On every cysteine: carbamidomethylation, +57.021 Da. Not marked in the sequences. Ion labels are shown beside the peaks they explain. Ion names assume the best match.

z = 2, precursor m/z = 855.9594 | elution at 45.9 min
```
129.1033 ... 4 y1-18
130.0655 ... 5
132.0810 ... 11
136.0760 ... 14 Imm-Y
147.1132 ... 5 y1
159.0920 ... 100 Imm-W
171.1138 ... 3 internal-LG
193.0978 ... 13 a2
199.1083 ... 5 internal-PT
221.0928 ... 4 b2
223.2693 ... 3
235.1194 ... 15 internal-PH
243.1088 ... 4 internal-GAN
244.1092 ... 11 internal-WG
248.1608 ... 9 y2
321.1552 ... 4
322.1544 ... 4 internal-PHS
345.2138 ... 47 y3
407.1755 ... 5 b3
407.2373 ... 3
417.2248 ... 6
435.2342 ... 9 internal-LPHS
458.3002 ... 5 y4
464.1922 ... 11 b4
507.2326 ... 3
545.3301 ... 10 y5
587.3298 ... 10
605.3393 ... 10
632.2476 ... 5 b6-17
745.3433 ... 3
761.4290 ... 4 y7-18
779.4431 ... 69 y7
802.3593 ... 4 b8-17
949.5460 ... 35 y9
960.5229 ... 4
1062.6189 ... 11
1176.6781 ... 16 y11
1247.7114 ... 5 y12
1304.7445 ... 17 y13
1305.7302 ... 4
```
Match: GYWGANLGLPHSLPTK - probable
Error: +8.9 ppm
Explained intensity: 85%
Cleavages seen: 11 of 15
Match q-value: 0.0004
From protein: Small ribosomal subunit protein uS5 (SMACR_07419, A0A8S8ZMB3)
Location: 152-167
Taxon: Sordaria macrospora
Order not shown by the fragments: G1-Y2, N6-L7, G8-L9, P10-H11

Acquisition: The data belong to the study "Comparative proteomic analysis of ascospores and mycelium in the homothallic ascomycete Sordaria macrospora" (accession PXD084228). Organism(s): Sordaria macrospora. The sample: genotype: wild type; medium: SWG medium. Digestion protease: trypsin. Acquisition: HCD on Q Exactive HF.